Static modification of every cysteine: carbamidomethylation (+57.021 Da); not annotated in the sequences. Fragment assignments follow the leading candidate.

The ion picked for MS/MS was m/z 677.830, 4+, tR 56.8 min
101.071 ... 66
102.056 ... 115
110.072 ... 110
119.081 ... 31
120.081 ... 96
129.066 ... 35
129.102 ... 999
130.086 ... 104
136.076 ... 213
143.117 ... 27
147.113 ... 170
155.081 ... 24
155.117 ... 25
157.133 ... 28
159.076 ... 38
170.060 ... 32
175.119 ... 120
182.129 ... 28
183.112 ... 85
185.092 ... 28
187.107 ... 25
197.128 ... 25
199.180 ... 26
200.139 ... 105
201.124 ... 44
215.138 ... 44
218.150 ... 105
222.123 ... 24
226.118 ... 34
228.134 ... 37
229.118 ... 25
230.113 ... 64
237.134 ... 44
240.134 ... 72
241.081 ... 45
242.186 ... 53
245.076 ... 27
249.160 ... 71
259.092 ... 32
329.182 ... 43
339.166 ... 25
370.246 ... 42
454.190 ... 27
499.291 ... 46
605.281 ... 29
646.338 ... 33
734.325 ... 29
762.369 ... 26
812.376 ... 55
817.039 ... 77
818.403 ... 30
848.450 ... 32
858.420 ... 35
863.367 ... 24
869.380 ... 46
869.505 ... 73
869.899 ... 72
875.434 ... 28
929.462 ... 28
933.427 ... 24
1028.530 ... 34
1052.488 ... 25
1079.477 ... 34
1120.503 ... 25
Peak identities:
y1 +K 147.11
y2 +A 218.15
y5 +EEE 605.28
y6 +E 734.33
y7 +E 863.37
y13++ 812.38
y14++ +N[+0.9840] 869.90
y18++ 1120.50
b2 +LK 242.19
b3 +Q 370.25
y1-H2O 129.10
y1-NH3 130.09
y2-H2O 200.14
y2-NH3 201.12
y3-H2O 329.18
b14-NH3++ 858.42
Q immonium 101.07
E immonium 102.06
F immonium 120.08
Sequence: LKQVEDEKN[+0.9840]SFREQLEEEEEAK (prob. 80%) or LKQVEDEKNSFREQ[+0.9840]LEEEEEAK (prob. 10%)
Localization is not certain.

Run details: Derived from Homo sapiens. Sample details: strain: ZR-75-1; material: cultured breast cancer cells; health: breast carcinoma cell line; method: label-free LC-MS/MS, Q Exactive. Enzymatic digestion was performed using trypsin. Note that fragmentation was by HCD.